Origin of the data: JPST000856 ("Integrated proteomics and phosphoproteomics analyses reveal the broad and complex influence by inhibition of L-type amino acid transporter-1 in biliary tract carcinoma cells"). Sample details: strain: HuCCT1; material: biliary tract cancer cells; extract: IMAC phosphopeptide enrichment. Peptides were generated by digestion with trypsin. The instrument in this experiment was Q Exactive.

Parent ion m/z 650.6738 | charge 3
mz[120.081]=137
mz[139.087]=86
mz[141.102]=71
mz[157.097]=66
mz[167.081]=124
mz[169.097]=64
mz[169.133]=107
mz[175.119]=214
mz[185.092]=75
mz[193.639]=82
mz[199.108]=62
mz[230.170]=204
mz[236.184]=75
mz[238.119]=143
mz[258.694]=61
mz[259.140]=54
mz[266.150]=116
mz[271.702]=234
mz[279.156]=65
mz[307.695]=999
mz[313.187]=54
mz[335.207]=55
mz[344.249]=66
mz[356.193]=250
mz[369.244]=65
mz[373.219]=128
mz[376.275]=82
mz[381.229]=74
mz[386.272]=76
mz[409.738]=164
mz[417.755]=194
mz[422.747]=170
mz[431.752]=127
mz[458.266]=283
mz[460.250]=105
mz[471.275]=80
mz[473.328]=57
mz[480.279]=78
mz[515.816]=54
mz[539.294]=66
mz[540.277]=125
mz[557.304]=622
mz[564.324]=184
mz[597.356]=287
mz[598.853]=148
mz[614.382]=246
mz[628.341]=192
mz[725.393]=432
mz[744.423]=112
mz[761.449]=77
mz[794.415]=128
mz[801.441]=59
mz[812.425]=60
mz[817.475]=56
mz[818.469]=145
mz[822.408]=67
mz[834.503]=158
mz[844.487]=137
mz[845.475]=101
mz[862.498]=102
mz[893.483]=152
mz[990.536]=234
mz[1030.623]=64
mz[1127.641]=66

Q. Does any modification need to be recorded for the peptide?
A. Yes, list a TMT 6/10/11-plex tag on the N-terminus and phosphorylation on S8.

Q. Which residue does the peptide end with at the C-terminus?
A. R = arginine.

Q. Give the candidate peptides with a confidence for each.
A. [+229.1629]-RIDFTPVS[+79.9663]PAPSPTR
Match probability: 99%
Also possible: nothing close

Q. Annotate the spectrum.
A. imm(F) (120.081), PA-CO internal (141.102), PS-CO internal (157.097), PS-H2O internal (167.081), PA internal (169.097), y1 (175.119), PS internal (185.092), b1++ (193.639), TP internal (199.108), tag ion (230.170), y2-NH3 (259.140), PAP internal (266.150), y5++ (279.156), b3++ (307.695), y3-NH3 (356.193), y3 (373.219), b4++ (381.229), b1 (386.272), b5-H2O++ (422.747), b5++ (431.752), y4 (460.250), b6-H2O++ (471.275), b6++ (480.279), y5-H2O (539.294), y5-NH3 (540.277), y5 (557.304), b8-H3PO4++ (564.324), b3-NH3 (597.356), b3 (614.382), y6 (628.341), y7 (725.393), b4-NH3 (744.423), b4 (761.449), y8-H3PO4 (794.415), a5 (834.503), b5-H2O (844.487), b5-NH3 (845.475), b5 (862.498), y9-H3PO4 (893.483), y10-H3PO4 (990.536), b8-H3PO4 (1127.641)

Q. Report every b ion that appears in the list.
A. b1, b3, b4, b5 and b6.

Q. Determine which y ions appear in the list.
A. y1, y3, y4, y5, y6 and y7.

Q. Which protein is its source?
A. PABIR family member 2 (PABIR2, Q7Z309), residues 108 to 122.

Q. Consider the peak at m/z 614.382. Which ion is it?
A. Assignment for m/z 614.382: b3, i.e. the first 3 residues (RID), charge 1+.